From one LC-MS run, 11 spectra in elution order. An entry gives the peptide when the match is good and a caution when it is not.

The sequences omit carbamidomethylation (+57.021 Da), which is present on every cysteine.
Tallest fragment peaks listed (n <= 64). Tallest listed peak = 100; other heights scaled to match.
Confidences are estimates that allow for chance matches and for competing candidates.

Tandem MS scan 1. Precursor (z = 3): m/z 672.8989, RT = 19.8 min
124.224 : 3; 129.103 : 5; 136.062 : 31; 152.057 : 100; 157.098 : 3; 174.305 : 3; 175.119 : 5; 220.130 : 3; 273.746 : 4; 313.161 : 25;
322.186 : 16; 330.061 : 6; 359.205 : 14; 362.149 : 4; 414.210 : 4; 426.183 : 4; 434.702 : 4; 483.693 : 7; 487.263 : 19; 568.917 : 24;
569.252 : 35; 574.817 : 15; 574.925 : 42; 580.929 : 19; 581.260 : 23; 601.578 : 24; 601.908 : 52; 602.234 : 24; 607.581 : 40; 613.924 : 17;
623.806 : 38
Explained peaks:
mz,ion
175.119,y1 +R
359.205,y3 +PS
487.263,y4 +Q
362.149,b5²⁺
426.183,b6²⁺ +Q
483.693,b7²⁺ +D
313.161,b5-H3PO4²⁺
434.702,b7-H3PO4²⁺
Peptide candidates:
#1 RQRS(ph)DQDS(ph)DS(ph)DQPSR (confidence 85%)
#2 another sequence or form (confidence 15%)
Chemical formula: C66H112N27O40P3
Monoisotopic mass: 2015.6773 Da
Precursor mass error: -1.2 ppm
Cleavages seen: 6 of 14
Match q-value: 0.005
From protein: RNA polymerase-associated protein CTR9 homolog (CTR9, Q6PD62)
Protein positions: 1078-1092

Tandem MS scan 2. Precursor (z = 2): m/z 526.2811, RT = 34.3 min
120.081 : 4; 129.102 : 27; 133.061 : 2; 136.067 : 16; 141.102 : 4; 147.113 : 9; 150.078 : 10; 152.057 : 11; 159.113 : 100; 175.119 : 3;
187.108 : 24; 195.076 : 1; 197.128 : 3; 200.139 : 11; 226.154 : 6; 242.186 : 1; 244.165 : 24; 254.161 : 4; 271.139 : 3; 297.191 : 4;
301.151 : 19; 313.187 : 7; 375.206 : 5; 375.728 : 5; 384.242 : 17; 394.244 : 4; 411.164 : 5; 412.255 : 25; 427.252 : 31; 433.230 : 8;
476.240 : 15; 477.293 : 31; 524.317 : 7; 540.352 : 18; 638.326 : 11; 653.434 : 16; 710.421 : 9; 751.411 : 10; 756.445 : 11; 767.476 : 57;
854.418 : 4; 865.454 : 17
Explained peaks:
mz,ion
147.113,y1 +K
244.165,y2 +P
411.164,y3 +S(ph)
638.326,y5 +KV
751.411,y6 +L
865.454,y7 +N
433.230,y7²⁺
187.108,b2 +SV
301.151,b3 +N
129.102,y1-H2O
226.154,y2-H2O
313.187,y3-H3PO4
412.255,y4-H3PO4
540.352,y5-H3PO4
653.434,y6-H3PO4
767.476,y7-H3PO4
384.242,y7-H3PO4²⁺
524.317,b5-H2O
710.421,b7-H3PO4
159.113,a2
477.293,prec-H3PO4²⁺
242.186,LK internal
Peptide candidates:
#1 SVNLKVS(ph)PK (confidence 99%)
Chemical formula: C43H79N12O16P
Monoisotopic mass: 1050.5475 Da
Precursor mass error: +0.2 ppm
Cleavages seen: 6 of 8
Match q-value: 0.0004
From protein: PC4 and SFRS1-interacting protein (PSIP1, O75475)
Protein positions: 171-179
Termini: one end was not made by the enzyme

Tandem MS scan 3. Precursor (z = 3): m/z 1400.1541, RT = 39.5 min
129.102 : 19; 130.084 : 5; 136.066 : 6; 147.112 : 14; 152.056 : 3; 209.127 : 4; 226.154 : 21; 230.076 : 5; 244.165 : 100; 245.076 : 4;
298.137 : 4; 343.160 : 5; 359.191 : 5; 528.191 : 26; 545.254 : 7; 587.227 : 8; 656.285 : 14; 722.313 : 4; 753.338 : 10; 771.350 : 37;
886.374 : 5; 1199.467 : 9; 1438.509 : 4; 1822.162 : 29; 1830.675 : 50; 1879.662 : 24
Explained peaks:
mz,ion
147.112,y1 +K
244.165,y2 +P
359.191,y3 +D
545.254,y5 +AD
771.350,y7 +PE
343.160,b4
587.227,b6 +ED
1438.509,b13
129.102,y1-H2O
130.084,y1-NH3
226.154,y2-H2O
656.285,y6-H2O
753.338,y7-H2O
1879.662,y31-H3PO4²⁺
230.076,GGD internal
245.076,DE internal
298.137,PEA internal
528.191,PEADD internal
Peptide candidates:
#1 LGGDEDGYEEEEDENS(ph)RQS(ph)EDDDS(ph)ETEKPEADDPK (confidence 15%)
#2 LGGDEDGYEEEEDENSRQS(ph)EDDDS(ph)ET(ph)EKPEADDPK (confidence 10%)
#3 LGGDEDGYEEEEDENS(ph)RQS(ph)EDDDSET(ph)EKPEADDPK (confidence 5%)
#4 LGGDEDGYEEEEDENS(ph)RQSEDDDS(ph)ET(ph)EKPEADDPK (confidence 5%)
#5 another sequence or form (confidence 65%)

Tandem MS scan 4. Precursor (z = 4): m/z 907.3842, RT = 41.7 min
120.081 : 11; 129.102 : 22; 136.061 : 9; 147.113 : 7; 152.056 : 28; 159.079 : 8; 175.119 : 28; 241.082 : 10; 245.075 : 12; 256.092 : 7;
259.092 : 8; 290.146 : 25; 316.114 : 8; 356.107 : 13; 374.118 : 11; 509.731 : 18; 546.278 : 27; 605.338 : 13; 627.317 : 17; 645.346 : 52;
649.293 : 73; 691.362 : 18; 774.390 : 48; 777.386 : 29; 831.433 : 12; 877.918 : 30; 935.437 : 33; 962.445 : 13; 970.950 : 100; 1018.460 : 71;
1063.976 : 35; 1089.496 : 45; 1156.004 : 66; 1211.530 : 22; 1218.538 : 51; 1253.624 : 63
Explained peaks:
mz,ion
649.293,y6
777.386,y7 +K
1253.624,y11
627.317,y11²⁺
691.362,y12²⁺ +K
877.918,y15²⁺ +DEE
935.437,y16²⁺ +D
970.950,y17²⁺ +A
1063.976,y19²⁺ +GE
546.278,b4
645.346,b5 +V
774.390,b6 +E
1018.460,b8 +ED
509.731,b8²⁺
1089.496,b9 +A
1218.538,b10 +E
962.445,y17-NH3²⁺
1156.004,y21-H3PO4²⁺
241.082,EE-H2O internal
245.075,ED internal
259.092,EE internal
316.114,EDA internal
356.107,EED-H2O internal
374.118,EED internal
605.338,PEIHK internal
120.081,imm(F)
Peptide candidates:
#1 FRNQVEEDAEDS(ph)GEADDEEKPEIHKPGQNSF (confidence 90%)
Chemical formula: C148H221N42O63P
Monoisotopic mass: 3625.5118 Da
Precursor mass error: -1.1 ppm
Cleavages seen: 14 of 30
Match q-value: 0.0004
From protein: WD repeat and HMG-box DNA-binding protein 1 (WDHD1, O75717)
Protein positions: 857-887
Termini: one end was not made by the enzyme

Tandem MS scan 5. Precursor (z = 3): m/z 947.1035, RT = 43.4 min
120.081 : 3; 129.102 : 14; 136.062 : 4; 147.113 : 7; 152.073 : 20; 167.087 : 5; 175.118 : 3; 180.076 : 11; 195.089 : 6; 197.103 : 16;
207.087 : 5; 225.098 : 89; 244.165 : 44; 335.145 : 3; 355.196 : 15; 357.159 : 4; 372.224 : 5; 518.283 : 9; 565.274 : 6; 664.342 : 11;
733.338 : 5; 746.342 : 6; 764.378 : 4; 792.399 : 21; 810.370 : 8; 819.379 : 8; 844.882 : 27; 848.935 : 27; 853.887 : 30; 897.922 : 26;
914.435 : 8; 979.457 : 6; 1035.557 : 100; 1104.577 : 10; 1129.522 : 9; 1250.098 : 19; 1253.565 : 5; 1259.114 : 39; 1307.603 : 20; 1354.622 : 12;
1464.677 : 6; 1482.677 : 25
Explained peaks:
mz,ion
147.113,y1 +K
244.165,y2 +P
372.224,y3 +Q
1035.557,y9
518.283,y9²⁺
225.098,b2 +HS
129.102,y1-H2O
355.196,y3-NH3
1104.577,y10-H2O
1259.114,y22-H3PO4²⁺
207.087,b2-H2O
1253.565,b11-H3PO4
1354.622,b12-H3PO4
746.342,b13-H3PO4²⁺
810.370,b14-H3PO4²⁺
853.887,b15-H3PO4²⁺
197.103,a2
914.435,prec-H3PO4³⁺
357.159,PQM internal
565.274,PPQQN internal
664.342,PPQQNV internal
120.081,imm(F)
Peptide candidates:
#1 HSPQMSQFQS(ph)LTHQSPPQQNVQPK (confidence 30%)
#2 HSPQMS(ph)QFQSLTHQSPPQQNVQPK (confidence 30%)
#3 HSPQMSQFQSLTHQS(ph)PPQQNVQPK (confidence 20%)
#4 HSPQMSQFQSLT(ph)HQSPPQQNVQPK (confidence 5%)
From protein: Bromodomain-containing protein 4 (BRD4, O60885)
Protein positions: 1069-1092

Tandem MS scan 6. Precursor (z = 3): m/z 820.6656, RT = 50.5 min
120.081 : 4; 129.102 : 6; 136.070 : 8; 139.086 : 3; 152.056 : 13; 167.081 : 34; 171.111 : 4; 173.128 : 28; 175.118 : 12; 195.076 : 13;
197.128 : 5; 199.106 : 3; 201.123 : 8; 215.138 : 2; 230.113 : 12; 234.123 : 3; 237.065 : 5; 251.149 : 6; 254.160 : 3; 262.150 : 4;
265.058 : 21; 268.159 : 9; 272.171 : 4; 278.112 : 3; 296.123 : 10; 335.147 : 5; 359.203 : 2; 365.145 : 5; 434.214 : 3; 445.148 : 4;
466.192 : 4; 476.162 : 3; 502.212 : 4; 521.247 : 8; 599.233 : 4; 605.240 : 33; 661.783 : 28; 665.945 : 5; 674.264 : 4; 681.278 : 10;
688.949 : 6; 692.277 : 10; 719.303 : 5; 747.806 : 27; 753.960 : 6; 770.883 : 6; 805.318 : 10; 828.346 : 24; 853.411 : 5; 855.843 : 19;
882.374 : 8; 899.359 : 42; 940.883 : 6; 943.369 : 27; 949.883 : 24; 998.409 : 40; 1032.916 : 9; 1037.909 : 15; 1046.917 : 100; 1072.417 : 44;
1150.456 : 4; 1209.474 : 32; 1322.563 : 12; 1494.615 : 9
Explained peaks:
mz,ion
175.118,y1 +R
335.147,y2 +C
434.214,y3 +V
521.247,y4 +S
681.278,y5 +C
828.346,y6 +F
943.369,y7 +D
1072.417,y8 +E
1209.474,y9 +H
605.240,y9²⁺
1322.563,y10 +I
661.783,y10²⁺
719.303,y11²⁺ +D
1494.615,y12 +G
747.806,y12²⁺
805.318,y13²⁺ +D
855.843,y14²⁺ +T
899.359,y15²⁺ +S
949.883,y16²⁺ +T
998.409,y17²⁺ +P
753.960,y19³⁺ +PS(ph)
201.123,b2 +SL
940.883,y16-H2O²⁺
1032.916,y18-H3PO4²⁺
173.128,a2
171.111,PT-CO internal
199.106,PT internal
237.065,PS(ph)-CO internal
251.149,IH internal
265.058,PS(ph) internal
502.212,PTSTD internal
120.081,imm(F)
Peptide candidates:
#1 SLPS(ph)PTSTDGDIHEDFCSVCR (confidence 99%)
Chemical formula: C97H151N28O41PS2
Monoisotopic mass: 2458.9771 Da
Precursor mass error: -0.8 ppm
Cleavages seen: 18 of 20
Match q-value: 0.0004
From protein: PHD finger protein 21A (PHF21A, Q96BD5)
Protein positions: 475-495
Termini: one end was not made by the enzyme

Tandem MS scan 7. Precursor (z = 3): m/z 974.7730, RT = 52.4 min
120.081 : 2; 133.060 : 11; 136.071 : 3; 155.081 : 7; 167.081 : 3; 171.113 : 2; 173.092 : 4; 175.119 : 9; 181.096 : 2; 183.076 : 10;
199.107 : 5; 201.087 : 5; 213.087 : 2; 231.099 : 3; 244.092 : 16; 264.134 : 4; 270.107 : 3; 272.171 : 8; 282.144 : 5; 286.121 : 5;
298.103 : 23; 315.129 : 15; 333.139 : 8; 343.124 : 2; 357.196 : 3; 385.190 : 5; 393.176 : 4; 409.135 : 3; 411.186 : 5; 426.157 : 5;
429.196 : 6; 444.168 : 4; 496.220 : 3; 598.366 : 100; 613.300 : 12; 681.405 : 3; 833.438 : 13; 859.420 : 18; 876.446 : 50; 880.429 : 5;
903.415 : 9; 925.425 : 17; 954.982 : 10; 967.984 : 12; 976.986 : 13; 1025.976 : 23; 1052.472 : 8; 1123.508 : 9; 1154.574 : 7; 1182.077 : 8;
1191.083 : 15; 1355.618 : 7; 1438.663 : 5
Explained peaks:
mz,ion
175.119,y1 +R
598.366,y5
880.429,y7 +TT(ph)
1052.472,y9 +GD
1123.508,y10 +A
1438.663,y13 +SVE
1025.976,y19²⁺
201.087,b2 +EA
444.168,b4 +DQ
681.405,y6-H3PO4
1154.574,y11-H3PO4
976.986,y19-H3PO4²⁺
1191.083,y23-H3PO4²⁺
183.076,b2-H2O
298.103,b3-H2O
426.157,b4-H2O
173.092,a2
155.081,PG internal
171.113,PT-CO internal
181.096,PT-H2O internal
199.107,PT internal
213.087,TE-H2O internal
231.099,TE internal
244.092,DQ internal
286.121,PGM internal
315.129,ADQ internal
385.190,PGMV internal
429.196,PTTE internal
613.300,PGMVLD internal
Peptide candidates:
#1 EADQPTTEPGMVLDSVEAGDTT(ph)PPTKR (confidence 85%)
#2 EADQPTTEPGMVLDSVEAGDT(ph)TPPTKR (confidence 5%)
Chemical formula: C118H193N32O50PS
Monoisotopic mass: 2921.3002 Da
Precursor mass error: -1.0 ppm
Cleavages seen: 9 of 26
From protein: Phosphatase and actin regulator 4 (PHACTR4, Q8IZ21)
Protein positions: 7-33
Termini: one end was not made by the enzyme

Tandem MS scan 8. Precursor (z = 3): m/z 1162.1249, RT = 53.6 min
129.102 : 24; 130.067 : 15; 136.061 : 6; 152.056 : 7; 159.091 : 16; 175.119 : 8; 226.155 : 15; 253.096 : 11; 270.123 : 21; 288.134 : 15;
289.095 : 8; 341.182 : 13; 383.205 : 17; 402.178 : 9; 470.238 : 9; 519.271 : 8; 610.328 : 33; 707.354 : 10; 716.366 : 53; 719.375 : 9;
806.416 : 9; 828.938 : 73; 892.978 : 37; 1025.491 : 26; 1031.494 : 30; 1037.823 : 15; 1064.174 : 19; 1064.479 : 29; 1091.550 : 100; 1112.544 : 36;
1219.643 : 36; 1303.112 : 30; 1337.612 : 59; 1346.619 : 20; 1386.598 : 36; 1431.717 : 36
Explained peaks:
mz,ion
175.119,y1 +R
519.271,y4 +LCA
719.375,y6 +SL
806.416,y7 +S
1091.550,y10 +PST
1219.643,y11 +K
610.328,y11²⁺
1431.717,y13 +PD
716.366,y13²⁺
828.938,y15²⁺ +PK
892.978,y16²⁺ +K
288.134,b2 +WT
707.354,y13-H2O²⁺
270.123,b2-H2O
383.205,b3-H2O
470.238,b4-H3PO4
226.155,KP internal
341.182,KPD internal
159.091,imm(W)
Peptide candidates:
#1 WTIS(ph)S(ph)S(ph)DES(ph)EEEKPKPDKPSTSSLLCAR (confidence 70%)
#2 another sequence or form (confidence 30%)

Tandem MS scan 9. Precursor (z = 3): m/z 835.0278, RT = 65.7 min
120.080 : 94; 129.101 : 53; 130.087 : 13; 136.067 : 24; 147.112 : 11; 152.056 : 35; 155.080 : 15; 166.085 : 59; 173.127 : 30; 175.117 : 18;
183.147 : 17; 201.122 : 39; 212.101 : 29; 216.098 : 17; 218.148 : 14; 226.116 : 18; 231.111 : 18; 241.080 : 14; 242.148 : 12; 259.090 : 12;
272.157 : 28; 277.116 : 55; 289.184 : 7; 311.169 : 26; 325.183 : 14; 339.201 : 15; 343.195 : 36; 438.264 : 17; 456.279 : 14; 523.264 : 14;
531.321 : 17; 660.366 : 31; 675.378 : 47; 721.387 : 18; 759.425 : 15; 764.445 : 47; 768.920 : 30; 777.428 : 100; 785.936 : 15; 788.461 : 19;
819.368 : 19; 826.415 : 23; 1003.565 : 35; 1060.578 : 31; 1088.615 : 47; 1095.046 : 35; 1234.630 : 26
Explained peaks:
mz,ion
166.085,y1 +F
201.122,b2 +TV
272.157,b3 +A
343.195,b4 +A
456.279,b5 +I
277.116,y2-H2O
325.183,b4-H2O
438.264,b5-H2O
173.127,a2
242.148,VAA internal
311.169,PNV internal
120.080,imm(F)
Peptide candidates:
#1 TVAAISQDSNPATPNVS(ph)TNMEEF (confidence 25%)
#2 TVAAISQDSNPAT(ph)PNVSTNMEEF (confidence 20%)
#3 TVAAISQDS(ph)NPATPNVSTNMEEF (confidence 5%)
#4 TVAAISQDSNPATPNVST(ph)NMEEF (confidence 5%)
#5 another sequence or form (confidence 45%)

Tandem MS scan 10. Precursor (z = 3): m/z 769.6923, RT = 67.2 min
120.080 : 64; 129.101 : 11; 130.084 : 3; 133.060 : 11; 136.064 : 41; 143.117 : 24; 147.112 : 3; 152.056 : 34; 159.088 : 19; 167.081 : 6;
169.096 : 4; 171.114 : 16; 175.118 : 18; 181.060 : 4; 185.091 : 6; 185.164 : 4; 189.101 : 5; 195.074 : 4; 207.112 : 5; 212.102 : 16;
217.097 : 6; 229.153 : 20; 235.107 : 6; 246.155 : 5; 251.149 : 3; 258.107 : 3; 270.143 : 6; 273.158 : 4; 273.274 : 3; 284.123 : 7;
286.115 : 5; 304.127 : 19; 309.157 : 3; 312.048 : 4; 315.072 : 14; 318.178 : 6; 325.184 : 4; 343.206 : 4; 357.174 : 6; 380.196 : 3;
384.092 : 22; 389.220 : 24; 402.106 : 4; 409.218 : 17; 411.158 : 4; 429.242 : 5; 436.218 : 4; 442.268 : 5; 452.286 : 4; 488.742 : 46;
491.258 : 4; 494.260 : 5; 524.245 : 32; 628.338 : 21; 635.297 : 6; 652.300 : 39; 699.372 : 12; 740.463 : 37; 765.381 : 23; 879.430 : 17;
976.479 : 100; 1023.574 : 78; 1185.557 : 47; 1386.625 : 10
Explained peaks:
mz,ion
175.118,y1 +R
246.155,y2 +A
409.218,y3 +Y
524.245,y4 +D
652.300,y5 +Q
765.381,y6 +L
879.430,y7 +N
976.479,y8 +P
488.742,y8²⁺
171.114,b2 +GL
318.178,b3 +F
143.117,a2
169.096,AP internal
207.112,FS-CO internal
212.102,PN internal
217.097,FS-H2O internal
235.107,FS internal
325.184,PNL internal
357.174,LQD internal
120.080,imm(F)
Peptide candidates:
#1 GLFSTS(ph)VLGGSSSAPNLQDYAR (confidence 30%)
#2 GLFSTSVLGGSS(ph)SAPNLQDYAR (confidence 15%)
#3 GLFS(ph)TSVLGGSSSAPNLQDYAR (confidence 15%)
#4 GLFSTSVLGGSSS(ph)APNLQDYAR (confidence 15%)
#5 another sequence or form (confidence 25%)

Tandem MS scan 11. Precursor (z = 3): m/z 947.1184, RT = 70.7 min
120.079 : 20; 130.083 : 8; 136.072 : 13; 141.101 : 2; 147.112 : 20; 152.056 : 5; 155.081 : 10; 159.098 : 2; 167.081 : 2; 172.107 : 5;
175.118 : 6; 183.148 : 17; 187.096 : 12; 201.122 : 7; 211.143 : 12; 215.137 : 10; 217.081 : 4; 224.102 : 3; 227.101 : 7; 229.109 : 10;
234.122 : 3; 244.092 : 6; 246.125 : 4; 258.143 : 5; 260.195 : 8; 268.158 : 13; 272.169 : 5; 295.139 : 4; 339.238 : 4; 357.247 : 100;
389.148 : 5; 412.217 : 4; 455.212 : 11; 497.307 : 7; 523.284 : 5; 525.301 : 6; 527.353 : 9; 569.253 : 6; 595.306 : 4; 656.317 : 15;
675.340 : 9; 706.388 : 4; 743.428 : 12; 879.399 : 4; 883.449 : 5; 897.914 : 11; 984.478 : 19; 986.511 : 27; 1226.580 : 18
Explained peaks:
mz,ion
147.112,y1 +K
260.195,y2 +L
357.247,y3 +P
527.353,y5 +GI
743.428,y7 +SE
986.511,y9 +NE
258.143,b3 +SGL
412.217,b5 +PG
525.301,b6 +L
339.238,y3-H2O
497.307,a6
155.081,PG internal
183.148,LP-CO internal
201.122,LS internal
211.143,LP internal
217.081,ES internal
244.092,NE internal
120.079,imm(F)
Peptide candidates:
#1 SGLPGLSSVDINNFGDS(ph)INESEGIPLK (confidence 65%)
#2 SGLPGLSS(ph)VDINNFGDSINESEGIPLK (confidence 15%)
#3 SGLPGLS(ph)SVDINNFGDSINESEGIPLK (confidence 10%)
From protein: Proliferation marker protein Ki-67 (MKI67, P46013)
Protein positions: 476-502

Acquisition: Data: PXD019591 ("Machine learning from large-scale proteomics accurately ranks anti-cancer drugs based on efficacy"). The sample was taken from Homo sapiens. Urea lysis, trypsin digestion, Oasis HLB desalting, TiO2 phosphopeptide enrichment; LC-MS/MS on Dionex UltiMate 3000 with Q Exactive Plus, 60 min gradient, data-dependent HCD acquisition. The sample: material: cancer cell line. The proteins underwent trypsin digestion. Spectra from Q Exactive Plus.